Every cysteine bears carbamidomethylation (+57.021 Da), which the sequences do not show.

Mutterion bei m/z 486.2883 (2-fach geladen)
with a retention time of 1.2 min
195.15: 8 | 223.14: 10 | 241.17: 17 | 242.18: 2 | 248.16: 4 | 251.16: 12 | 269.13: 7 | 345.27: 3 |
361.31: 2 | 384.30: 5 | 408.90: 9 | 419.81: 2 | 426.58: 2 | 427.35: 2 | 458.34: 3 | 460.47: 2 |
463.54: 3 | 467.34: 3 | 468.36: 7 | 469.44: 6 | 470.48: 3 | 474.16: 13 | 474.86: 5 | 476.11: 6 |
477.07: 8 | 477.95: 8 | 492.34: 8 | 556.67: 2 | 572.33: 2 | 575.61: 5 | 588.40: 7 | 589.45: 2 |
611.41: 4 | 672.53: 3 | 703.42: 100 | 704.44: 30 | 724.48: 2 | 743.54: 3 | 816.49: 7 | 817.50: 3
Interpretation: (+42.01)-LLDNLLTK - 0.85
Modified residues: acetylation on the N-terminus | Formula: C44H78N10O14 | Error: -8.1 ppm | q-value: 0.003 | Precursor neutral mass: 970.562 Da | Order taken from the database: T7-K8
What each peak is: 703.42 = y6 | 704.44 = y6 M+1 | 241.17 = a2 | 474.16 = y4 | 251.16 = b2-H2O | 408.90 = y7++ | 269.13 = b2 | 588.40 = y5 | 816.49 = y7 | 384.30 = b3 | 248.16 = y2 | 611.41 = b5 | 817.50 = y7 M+1 | 361.31 = y3 | 589.45 = y5 M+1 | 724.48 = b6

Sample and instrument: Protease: trypsin. Analysis was carried out on LTQ Orbitrap Velos. The fragment scans are low resolution (about ±0.5 m/z).